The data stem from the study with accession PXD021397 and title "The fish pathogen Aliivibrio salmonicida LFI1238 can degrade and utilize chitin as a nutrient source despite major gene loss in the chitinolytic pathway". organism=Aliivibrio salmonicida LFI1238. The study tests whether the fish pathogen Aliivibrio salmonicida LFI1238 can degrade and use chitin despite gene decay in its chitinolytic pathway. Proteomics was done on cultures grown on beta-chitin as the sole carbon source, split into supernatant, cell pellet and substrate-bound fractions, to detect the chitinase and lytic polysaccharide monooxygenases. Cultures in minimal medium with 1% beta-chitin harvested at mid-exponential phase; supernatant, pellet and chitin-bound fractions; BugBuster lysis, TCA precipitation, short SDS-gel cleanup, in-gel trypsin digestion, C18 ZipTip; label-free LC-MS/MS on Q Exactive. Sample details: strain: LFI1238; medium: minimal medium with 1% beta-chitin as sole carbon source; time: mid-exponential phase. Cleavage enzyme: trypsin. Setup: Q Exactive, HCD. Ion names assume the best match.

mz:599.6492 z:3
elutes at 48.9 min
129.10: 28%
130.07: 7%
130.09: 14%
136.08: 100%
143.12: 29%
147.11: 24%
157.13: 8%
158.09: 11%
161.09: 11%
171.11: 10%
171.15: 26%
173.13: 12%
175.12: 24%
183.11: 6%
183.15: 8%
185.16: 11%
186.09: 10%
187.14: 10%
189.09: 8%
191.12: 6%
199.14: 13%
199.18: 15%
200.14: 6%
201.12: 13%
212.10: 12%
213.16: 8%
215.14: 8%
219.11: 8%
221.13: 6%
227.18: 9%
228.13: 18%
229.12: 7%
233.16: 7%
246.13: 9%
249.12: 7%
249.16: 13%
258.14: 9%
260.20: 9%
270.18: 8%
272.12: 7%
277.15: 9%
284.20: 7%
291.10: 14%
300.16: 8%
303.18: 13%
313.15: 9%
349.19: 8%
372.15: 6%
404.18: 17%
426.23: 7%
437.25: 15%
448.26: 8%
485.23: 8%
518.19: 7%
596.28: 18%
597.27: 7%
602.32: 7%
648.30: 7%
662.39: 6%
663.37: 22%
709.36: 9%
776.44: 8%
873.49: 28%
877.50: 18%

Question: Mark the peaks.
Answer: 129.10 is y1-18 | 130.09 is y1-17 | 136.08 is immonium Y | 147.11 is y1 | 158.09 is a2 | 186.09 is b2 | 284.20 is int(LVA) | 300.16 is int(ADL) | 313.15 is int(PNT) | 349.19 is y3 | 372.15 is b4 | 426.23 is int(PNTL) | 437.25 is y8^2 | 448.26 is y4 | 485.23 is b5 | 648.30 is b6 | 662.39 is y6 | 776.44 is y7 | 873.49 is y8

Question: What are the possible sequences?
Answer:
  NAADLYLYPNTLVAMK: 99%

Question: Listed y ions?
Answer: y1, y3, y4, y6, y7 and y8.

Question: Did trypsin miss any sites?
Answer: Missed sites: 0.